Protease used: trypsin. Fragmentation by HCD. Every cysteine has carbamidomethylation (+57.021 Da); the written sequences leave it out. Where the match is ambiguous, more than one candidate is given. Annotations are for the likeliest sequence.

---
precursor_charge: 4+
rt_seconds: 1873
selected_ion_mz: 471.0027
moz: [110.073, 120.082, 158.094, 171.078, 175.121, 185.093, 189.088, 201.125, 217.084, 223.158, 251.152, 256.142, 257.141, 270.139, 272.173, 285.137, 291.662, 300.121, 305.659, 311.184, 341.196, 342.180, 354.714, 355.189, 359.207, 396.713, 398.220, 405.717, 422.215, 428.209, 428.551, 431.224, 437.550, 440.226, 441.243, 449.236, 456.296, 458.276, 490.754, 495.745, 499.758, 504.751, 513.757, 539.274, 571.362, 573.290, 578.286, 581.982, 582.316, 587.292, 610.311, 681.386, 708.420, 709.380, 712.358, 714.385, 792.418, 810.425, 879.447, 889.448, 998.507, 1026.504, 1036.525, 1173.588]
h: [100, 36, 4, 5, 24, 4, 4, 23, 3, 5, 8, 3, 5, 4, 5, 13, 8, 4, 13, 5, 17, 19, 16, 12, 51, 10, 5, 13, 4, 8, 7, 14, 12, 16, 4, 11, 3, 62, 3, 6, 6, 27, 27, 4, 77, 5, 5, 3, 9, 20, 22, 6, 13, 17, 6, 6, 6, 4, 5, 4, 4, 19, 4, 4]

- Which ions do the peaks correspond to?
  y1 +R = 175.121; y3 +PS = 359.207; y4 +V = 458.276; y5 +L = 571.362; y6 +H = 708.420; y6++ = 354.714; y16+++ = 581.982; b5 = 539.274; b5++ = 270.139; b6 +A = 610.311; b6++ = 305.659; b7 +V = 709.380; b8 +T = 810.425; b8++ = 405.717; b9++ +S = 449.236; b10 +E = 1026.504; b10++ = 513.757; b11++ +F = 587.292; b12+++ +H = 437.550; b13++ +L = 712.358; y1-NH3 = 158.094; y3-H2O = 341.196; y3-NH3 = 342.180; b8-H2O = 792.418; b8-H2O++ = 396.713; b9-H2O = 879.447; b9-H2O++ = 440.226; b10-H2O++ = 504.751; b11-H2O++ = 578.286; a6 = 582.316; a7 = 681.386; a10 = 998.507; internal TS-H2O = 171.078; internal PS = 185.093; internal TS = 189.088; internal VT = 201.125; internal SE = 217.084; internal HL-CO = 223.158; internal HL = 251.152; internal FH-CO = 257.141; internal FH = 285.137; internal FHL = 398.220; imm H = 110.073; imm F = 120.082

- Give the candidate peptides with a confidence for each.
  HSRSAAVTSEFHLVPSR
Probability correct: 99%

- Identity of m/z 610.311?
  It is b6 at m/z 610.311: the first 6 residues (HSRSAA), charge 1+.